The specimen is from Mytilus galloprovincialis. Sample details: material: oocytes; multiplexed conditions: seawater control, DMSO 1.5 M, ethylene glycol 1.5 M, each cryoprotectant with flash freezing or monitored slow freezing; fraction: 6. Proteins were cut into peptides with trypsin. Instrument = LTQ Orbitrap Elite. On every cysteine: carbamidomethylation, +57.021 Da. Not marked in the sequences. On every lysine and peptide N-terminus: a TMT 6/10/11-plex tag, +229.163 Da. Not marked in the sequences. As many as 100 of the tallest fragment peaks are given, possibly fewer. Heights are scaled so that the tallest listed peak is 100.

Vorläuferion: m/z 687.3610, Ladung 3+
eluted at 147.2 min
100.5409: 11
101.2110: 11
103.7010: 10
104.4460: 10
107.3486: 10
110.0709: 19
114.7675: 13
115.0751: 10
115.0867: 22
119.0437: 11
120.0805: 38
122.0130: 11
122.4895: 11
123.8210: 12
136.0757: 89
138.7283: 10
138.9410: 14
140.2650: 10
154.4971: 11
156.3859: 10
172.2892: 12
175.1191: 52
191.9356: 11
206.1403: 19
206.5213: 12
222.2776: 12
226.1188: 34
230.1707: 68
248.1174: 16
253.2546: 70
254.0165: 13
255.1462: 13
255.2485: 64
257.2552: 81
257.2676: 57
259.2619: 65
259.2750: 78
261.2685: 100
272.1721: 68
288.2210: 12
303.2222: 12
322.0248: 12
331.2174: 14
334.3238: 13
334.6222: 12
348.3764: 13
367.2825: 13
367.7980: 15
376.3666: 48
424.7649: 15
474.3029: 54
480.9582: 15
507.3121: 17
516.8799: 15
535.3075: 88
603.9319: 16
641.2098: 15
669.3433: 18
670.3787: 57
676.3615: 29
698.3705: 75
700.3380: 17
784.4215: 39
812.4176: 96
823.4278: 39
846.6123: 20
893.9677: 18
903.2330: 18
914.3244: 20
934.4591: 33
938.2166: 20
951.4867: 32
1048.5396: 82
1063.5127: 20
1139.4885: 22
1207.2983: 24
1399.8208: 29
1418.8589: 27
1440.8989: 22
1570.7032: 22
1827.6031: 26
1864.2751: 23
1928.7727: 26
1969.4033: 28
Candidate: TFGYNLSPQFSDSVIR, probability 0.99
PTMs: only the fixed ones | Elemental formula: C91[13C]4H143N22[15N]O28 | Monoisotopic mass: 2059.0577 Da | Precursor mass error: +1.7 ppm | Intensity explained: 37% | Source protein: Peflin (MGAL_10B015929, A0A8B6D0Y6) | Observed mass: 2059.061 Da | Order not fixed by the main ion series: F2-G3, L6-S7, S11-D12, S13-I15
Annotation:
ion	m/z
y1 +R	175.1191
y4 +SVI	474.3029
y6 +SD	676.3615
y7 +F	823.4278
y8 +Q	951.4867
y9 +P	1048.5396
b1 +T	331.2174
b3 +FG	535.3075
b4 +Y	698.3705
b5 +N	812.4176
y8-NH3	934.4591
a1	303.2222
a3	507.3121
a4	670.3787
a5	784.4215
immonium F	120.0805
immonium Y	136.0757
tag ion	230.1707